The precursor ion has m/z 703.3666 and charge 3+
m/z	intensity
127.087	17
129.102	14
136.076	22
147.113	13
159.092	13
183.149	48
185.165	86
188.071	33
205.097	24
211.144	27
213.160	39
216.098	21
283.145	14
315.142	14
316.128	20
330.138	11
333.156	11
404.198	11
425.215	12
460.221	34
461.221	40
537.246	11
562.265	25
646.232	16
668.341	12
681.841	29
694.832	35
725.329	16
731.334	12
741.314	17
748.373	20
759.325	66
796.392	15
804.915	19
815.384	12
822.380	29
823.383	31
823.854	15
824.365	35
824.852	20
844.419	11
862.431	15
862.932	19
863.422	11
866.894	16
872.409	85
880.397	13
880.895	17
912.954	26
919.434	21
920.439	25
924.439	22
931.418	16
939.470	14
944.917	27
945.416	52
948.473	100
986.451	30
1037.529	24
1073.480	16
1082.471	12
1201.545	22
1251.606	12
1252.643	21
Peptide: VIATDINESKLQELESYR
Confidence in the match: 99%
Alternative assignments: nothing close
Precursor error: -0.8 ppm
Explained intensity: 29%
Backbone bonds with an ion: 10 of 17
Protein match: Dehydrogenase/reductase SDR family member 6 (Bdh2, Q8JZV9)
Location: 33-50
Species: Mus musculus
Precursor neutral mass: 2107.078 Da
Matched peaks: 425.215 y3+, 796.392 y6+, 924.439 y7+, 1037.529 y8+, 1252.643 y10+, 748.373 y12++, 804.915 y13++, 862.431 y14++, 912.954 y15++, 948.473 y16++, 213.160 b2+, 939.470 y16-H2O++, 185.165 a2+, 136.076 immonium Y, 862.932 y14++ 13C

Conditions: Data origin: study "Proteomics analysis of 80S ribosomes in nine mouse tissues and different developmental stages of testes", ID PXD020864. The analysed material came from Mus musculus. Experimental condition: material: kidney; time: adult; extract: 80S ribosome (monosome) proteins. Proteins were proteolysed with trypsin. Fragment spectra were generated by HCD and measured on Orbitrap Fusion Lumos.